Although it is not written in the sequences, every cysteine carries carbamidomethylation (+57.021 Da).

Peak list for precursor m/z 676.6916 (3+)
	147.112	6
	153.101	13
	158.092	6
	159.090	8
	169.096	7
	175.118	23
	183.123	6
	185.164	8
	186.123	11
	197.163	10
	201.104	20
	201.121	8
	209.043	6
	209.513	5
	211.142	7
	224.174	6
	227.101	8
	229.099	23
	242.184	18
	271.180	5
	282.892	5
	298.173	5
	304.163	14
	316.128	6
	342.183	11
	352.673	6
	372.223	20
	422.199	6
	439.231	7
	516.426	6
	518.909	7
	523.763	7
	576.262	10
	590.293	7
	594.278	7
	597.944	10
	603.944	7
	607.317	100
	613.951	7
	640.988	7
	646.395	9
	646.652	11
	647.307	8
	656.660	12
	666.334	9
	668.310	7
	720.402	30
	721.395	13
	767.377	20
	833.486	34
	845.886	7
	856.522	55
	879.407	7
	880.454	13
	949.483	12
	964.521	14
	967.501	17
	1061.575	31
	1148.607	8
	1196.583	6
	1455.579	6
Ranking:
1) KHGNSSGVISPMILPAYTR, probability 99%
PTMs: none; Elemental formula: C89H146N26O26S; Calculated monoisotopic mass: 2027.0622 Da; Precursor error: -4.6 ppm; Matched intensity: 55%; Bond coverage: 10 of 18; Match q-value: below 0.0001; From protein: Succinate dehydrogenase/fumarate reductase, flavoprotein subunit (sdhA or nadB, A0A0K2G833); Protein positions: 506-524; Species: Nitrospira moscoviensis; Neutral mass: 2027.053 Da; Stretches of unproven order: K1-G7, P15-A16, Y17-T18
Peak annotations:
| m/z | ion |
|---|---|
| 607.317 | y5 |
| 833.486 | y7 |
| 1061.575 | y9 |
| 720.402 | y6 |
| 229.099 | internal-PM |
| 175.118 | y1 |
| 767.377 | b8 |
| 201.104 | internal-PM-CO |
| 967.501 | b10 |
| 964.521 | y8 |
| 304.163 | y5 2+ |
| 880.454 | b9 |
| 949.483 | b10-H2O |
| 342.183 | internal-PMI |
| 1148.607 | y10 |
| 201.121 | internal-IS |
| 523.763 | b11-H2O 2+ |
| 169.096 | internal-PA |
| 590.293 | y5-NH3 |
| 211.142 | internal-LP |
| 439.231 | y3 |
| 668.310 | b7 |
| 422.199 | y3-NH3 |
| 158.092 | y1-NH3 |
| 298.173 | internal-ISP |

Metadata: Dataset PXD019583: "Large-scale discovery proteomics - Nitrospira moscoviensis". The sample analysed here came from Nitrospira moscoviensis. Recorded for this sample: run type: fraction series; strain: M-1; genome: NZ_CP011801.1; material: cells; medium: NOB mineral salts medium with nitrite; setting: membrane bioreactor, steady state; extract: soluble protein fraction, high pH reversed-phase fractionated; fraction: high pH fraction 6. Peptides were generated by digestion with trypsin. The instrument was Q Exactive.